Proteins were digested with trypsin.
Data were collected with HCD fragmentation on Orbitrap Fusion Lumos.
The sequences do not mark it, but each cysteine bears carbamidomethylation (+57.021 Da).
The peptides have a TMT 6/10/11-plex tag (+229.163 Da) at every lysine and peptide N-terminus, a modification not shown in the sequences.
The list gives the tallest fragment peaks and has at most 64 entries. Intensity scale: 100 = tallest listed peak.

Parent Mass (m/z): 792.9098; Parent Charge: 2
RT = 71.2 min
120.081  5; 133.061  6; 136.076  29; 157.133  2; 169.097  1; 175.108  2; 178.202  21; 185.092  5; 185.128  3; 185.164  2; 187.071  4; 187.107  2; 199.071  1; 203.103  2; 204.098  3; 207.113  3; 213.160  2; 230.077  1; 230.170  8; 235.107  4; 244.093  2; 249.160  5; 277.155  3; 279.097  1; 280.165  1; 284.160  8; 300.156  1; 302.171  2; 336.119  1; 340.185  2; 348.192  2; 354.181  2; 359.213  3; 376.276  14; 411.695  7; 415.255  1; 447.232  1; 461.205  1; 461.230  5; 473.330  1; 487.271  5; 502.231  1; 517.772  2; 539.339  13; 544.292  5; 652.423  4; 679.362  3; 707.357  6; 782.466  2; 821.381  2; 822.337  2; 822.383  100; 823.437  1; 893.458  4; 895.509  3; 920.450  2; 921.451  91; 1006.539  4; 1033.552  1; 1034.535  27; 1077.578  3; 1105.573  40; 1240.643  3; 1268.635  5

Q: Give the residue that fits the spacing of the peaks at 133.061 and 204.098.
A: The two peaks differ by 71.037; this matches alanine (A), residue mass 71.037.

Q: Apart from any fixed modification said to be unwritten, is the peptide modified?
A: Negative.

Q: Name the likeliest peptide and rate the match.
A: EQGYDVIAYLAN
Match confidence: 99%
Runners-up: none

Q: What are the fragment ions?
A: 133.061 -> y1, 136.076 -> immonium Y, 157.133 -> int(IA-CO), 185.128 -> int(IA), 185.164 -> int(VI-CO), 187.071 -> y2-NH3, 204.098 -> y2, 207.113 -> int(AY-CO), 213.160 -> int(VI), 230.170 -> whole tag, 235.107 -> int(AY), 249.160 -> int(YL-CO), 277.155 -> int(YL), 279.097 -> int(YD), 300.156 -> y3-NH3, 336.119 -> int(GYD), 348.192 -> int(IAY), 359.213 -> b1, 487.271 -> b2, 544.292 -> b3, 679.362 -> a4, 707.357 -> b4, 822.383 -> b5, 893.458 -> a6, 921.451 -> b6, 1006.539 -> a7, 1034.535 -> b7, 1077.578 -> a8, 1105.573 -> b8, 1240.643 -> a9, 1268.635 -> b9

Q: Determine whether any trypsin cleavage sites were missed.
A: Zero missed sites.

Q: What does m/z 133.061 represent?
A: The peak at m/z 133.061 is the ion y1, which here means the last residue (N), charge 1+.

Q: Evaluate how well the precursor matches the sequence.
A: Since the calculated m/z is 792.9090, the error works out to +1.0 ppm.

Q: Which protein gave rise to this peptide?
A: Argininosuccinate synthase (Ass1, P16460), residues 26 to 37.